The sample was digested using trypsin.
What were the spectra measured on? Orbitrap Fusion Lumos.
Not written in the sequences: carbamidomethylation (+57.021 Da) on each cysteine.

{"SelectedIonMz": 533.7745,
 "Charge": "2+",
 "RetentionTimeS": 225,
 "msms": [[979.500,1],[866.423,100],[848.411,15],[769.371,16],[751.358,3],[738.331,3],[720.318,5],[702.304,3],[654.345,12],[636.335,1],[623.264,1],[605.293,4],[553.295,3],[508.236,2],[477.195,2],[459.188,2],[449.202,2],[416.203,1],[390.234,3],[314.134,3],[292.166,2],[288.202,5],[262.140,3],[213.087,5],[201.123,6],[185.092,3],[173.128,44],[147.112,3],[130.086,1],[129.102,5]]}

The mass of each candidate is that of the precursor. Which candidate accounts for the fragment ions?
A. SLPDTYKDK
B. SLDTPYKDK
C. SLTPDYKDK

Choose A, SLPDTYKDK. The number of matched b and y ions is 9 for A, 7 for B and 7 for C.

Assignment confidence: confident
Assigned peaks: y7 866.423; a2 173.128; y6 769.371; y7-H2O 848.411; y5 654.345; b2 201.123; int. PD 213.087; y1-H2O 129.102; int. PDTYKD 720.318; int. PDTYK 605.293; int. PDT 314.134; y3 390.234; y6-H2O 751.358; y4 553.295; y1 147.112; int. PD-CO 185.092; y2 262.140; int. PDTY 477.195; int. YK 292.166; int. DTYK 508.236; y1-NH3 130.086; y5-H2O 636.335; y8 979.500